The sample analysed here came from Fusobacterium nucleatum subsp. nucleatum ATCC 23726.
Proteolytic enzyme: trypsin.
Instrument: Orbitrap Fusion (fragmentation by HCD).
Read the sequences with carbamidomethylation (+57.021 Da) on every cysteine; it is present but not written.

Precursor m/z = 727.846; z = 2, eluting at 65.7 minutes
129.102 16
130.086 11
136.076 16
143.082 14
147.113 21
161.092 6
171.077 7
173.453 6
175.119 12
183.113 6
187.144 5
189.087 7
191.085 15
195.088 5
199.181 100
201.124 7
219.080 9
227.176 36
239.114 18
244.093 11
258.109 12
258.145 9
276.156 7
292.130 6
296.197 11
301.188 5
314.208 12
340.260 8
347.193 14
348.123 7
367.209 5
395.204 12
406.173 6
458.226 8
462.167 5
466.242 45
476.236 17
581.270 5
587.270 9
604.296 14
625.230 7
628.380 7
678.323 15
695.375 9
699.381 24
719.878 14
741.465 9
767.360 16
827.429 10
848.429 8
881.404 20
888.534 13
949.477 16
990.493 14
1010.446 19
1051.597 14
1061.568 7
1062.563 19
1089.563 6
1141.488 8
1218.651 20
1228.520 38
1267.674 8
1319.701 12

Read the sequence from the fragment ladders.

The 2+ precursor ion, m/z 727.846, has neutral mass 1453.677 Da.

The y series is read from the C-terminus and starts from water plus a proton (19.018):
y1 147.113: +128.095 = K
y2 276.156: +129.043 = E
y3 347.193: +71.037 = A
y4 476.236: +129.043 = E
y5 604.296: +128.060 = Q
y6 767.360: +163.064 = Y
y7 881.404: +114.044 = N
y8 1010.446: +129.042 = E
y9 1141.488: +131.042 = M
y10 1228.520: +87.032 = S
What is left from the last y ion to MH+: 226.16 = maybe L/I + L/I

From the N-terminus, the b series, with one proton (1.007) as its origin:
b2 227.176: +226.169 = maybe L/I + L/I
b3 314.208: +87.032 = S

Together the steps give (226.169 Da)SMENYQEAEK, with each open stretch written as its mass.

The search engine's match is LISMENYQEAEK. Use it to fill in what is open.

LI weighs 226.168, for the gap of 226.169.
Calculated mass 1453.676 Da; observed 1453.677 Da.

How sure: near certain
Assignments:
ion	m/z
y1-H2O	129.10
y1-NH3	130.09
immonium Y	136.08
y1	147.11
int. IS-H2O	183.11
int. SM-CO	191.09
a2	199.18
int. IS	201.12
int. SM	219.08
b2	227.18
int. EN	244.09
int. QE	258.11
y2-H2O	258.15
y2	276.16
int. YQ	292.13
b3-H2O	296.20
b3	314.21
y3	347.19
int. SME	348.12
int. NYQ	406.17
y4-H2O	458.23
int. SMEN	462.17
y4	476.24
y5-NH3	587.27
y5	604.30
y6	767.36
y7	881.40
y8	1010.45
y9	1141.49
y10	1228.52